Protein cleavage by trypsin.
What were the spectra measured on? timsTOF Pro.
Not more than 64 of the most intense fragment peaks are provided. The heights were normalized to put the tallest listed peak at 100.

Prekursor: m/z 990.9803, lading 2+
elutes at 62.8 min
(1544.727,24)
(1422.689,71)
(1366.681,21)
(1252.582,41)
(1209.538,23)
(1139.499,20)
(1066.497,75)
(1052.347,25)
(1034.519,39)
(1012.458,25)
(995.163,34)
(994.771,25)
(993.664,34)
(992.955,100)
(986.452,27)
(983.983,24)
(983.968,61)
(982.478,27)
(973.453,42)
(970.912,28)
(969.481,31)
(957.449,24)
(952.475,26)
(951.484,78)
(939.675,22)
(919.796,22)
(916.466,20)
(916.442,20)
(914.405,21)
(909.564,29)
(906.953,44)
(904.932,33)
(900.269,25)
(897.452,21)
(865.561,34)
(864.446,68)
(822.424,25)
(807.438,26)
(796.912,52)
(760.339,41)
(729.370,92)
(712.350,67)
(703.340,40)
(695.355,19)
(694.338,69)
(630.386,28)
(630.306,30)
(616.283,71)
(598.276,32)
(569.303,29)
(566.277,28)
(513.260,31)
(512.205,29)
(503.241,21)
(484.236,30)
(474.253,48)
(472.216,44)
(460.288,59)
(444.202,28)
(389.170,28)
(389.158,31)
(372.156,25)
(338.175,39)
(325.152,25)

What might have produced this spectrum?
{"TASELGGLWDSGIQEVYR": "near certain"}

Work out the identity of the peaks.
b8	729.370
y8	951.484
y9	1066.497
y12	1422.689
b7	616.283
y5	694.338
y7	864.446
y14²⁺	796.912
int(GLWD)	472.216
y10	1252.582
y12-NH3²⁺	703.340
y2	338.175
y16²⁺	904.932
b7-H2O	598.276
b5-H2O	484.236
b4	389.170
y4	566.277
precursor-NH3²⁺	982.478
y6	807.438
b10-H2O	1012.458
b15	1544.727
b9-H2O	897.452

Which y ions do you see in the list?
y2, y4, y5, y6, y7, y8, y9, y10, y12, y14 and y16.